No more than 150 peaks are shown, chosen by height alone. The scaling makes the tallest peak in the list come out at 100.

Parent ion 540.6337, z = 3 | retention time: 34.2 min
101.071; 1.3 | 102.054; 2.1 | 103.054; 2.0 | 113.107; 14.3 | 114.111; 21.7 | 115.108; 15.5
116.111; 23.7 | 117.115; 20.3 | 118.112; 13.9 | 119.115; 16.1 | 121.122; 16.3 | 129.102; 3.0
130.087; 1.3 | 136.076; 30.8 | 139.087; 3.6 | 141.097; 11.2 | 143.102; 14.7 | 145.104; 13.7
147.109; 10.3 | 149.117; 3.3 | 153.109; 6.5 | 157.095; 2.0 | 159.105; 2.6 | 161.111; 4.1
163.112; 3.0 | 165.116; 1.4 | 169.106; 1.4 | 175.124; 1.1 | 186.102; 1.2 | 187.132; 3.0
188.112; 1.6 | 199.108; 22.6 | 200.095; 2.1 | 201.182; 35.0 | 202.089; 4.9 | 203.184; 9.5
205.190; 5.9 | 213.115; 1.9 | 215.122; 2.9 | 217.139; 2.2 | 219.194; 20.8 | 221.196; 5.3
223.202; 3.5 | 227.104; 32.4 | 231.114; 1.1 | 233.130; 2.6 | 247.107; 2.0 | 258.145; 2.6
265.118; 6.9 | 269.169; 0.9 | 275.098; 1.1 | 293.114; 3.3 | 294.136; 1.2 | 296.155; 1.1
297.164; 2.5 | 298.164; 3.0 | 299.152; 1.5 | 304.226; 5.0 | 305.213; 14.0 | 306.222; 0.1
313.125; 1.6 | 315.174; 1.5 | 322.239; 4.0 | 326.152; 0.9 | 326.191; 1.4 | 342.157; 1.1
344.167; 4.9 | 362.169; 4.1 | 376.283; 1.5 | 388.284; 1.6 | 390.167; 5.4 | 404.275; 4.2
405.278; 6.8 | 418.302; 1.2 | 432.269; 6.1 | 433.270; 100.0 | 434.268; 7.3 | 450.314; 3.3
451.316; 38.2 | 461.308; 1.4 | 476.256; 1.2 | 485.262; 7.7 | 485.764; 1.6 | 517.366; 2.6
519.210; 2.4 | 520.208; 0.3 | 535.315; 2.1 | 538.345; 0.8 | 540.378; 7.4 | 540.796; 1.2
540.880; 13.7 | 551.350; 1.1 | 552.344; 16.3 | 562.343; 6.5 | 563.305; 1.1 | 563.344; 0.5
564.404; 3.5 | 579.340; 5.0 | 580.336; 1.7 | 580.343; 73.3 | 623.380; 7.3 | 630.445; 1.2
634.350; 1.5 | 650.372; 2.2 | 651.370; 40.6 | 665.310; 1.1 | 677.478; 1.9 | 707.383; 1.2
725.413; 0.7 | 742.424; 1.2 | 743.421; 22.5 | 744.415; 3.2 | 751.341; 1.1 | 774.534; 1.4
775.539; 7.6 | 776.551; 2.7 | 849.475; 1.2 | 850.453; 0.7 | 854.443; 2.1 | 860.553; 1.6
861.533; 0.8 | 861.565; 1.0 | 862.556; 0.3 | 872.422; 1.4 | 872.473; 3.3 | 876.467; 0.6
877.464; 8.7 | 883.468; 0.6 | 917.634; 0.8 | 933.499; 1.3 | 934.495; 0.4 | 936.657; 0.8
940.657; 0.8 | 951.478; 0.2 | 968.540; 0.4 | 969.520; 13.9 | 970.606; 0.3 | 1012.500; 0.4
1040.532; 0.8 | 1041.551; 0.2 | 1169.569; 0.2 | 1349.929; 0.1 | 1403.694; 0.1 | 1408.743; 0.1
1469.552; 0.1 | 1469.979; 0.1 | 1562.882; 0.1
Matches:
#1 [iTRAQ8plex]-QFAPEYEK[iTRAQ8plex] [99%]
Mods: an iTRAQ 8-plex tag on the N-terminus and an iTRAQ 8-plex tag on K8
Chemical formula: C61[13C]14H114N16[15N]2O21
Calculated monoisotopic mass: 1618.8816 Da
Intensity explained: 65%
Stretches of unproven order: none
Assigned peaks:
433.270: b1
580.343: b2
651.370: b3
451.316: y1
227.104: internal-PE
136.076: imm(Y)
116.111: tag reporter
199.108: internal-PE-CO
743.421: y3
114.111: tag reporter
117.115: tag reporter
121.122: tag reporter
552.344: a2
119.115: tag reporter
115.108: tag reporter
113.107: tag reporter
305.213: intact tag
118.112: tag reporter
969.520: y5
877.464: b5
485.262: y5^2+
623.380: a3
265.118: internal-EY-CO
405.278: a1
562.343: y2-H2O
390.167: internal-PEY
872.473: y4
293.114: internal-EY
519.210: internal-PEYE
102.054: imm(E)
854.443: y4-H2O
485.764: y5^2+ isotope
634.350: b3-NH3
101.071: imm(Q)
476.256: y5-H2O^2+
849.475: a5
563.305: b2-NH3
1040.532: b6
725.413: y3-H2O
563.344: y2-H2O isotope
1169.569: b7

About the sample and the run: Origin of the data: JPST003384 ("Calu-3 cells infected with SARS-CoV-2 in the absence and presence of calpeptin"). The sample was sourced from Homo sapiens. The digesting enzyme was trypsin. Instrument = TripleTOF 5600.